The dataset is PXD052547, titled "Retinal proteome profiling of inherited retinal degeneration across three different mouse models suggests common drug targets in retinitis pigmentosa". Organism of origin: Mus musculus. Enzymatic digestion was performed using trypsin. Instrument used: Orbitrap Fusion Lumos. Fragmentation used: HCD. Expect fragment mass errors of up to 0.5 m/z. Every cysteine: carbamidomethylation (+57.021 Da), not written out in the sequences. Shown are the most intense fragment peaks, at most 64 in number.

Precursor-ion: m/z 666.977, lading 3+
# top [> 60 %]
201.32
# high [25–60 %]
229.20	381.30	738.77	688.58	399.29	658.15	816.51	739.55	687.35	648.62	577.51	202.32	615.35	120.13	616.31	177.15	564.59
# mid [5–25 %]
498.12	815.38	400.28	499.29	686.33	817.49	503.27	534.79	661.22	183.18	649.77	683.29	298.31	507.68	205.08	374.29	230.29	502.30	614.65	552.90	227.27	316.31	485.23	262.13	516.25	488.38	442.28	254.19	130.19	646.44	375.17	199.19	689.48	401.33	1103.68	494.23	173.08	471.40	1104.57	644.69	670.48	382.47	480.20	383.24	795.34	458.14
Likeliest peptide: GFGFITFTNPEHASDAMR with an M+1 precursor (prob. 0.35) / none of these (prob. 0.65)
Precursor neutral mass: 1997.909 Da (M+1 peak)
Peak assignments: y9^2+ at 507.68, y10^2+ at 564.59, y11^2+ at 614.65, y12^2+ at 688.58, y13^2+ at 738.77, y14^2+ at 795.34, b2 at 205.08, b3 at 262.13, a2 at 177.15, immonium F at 120.13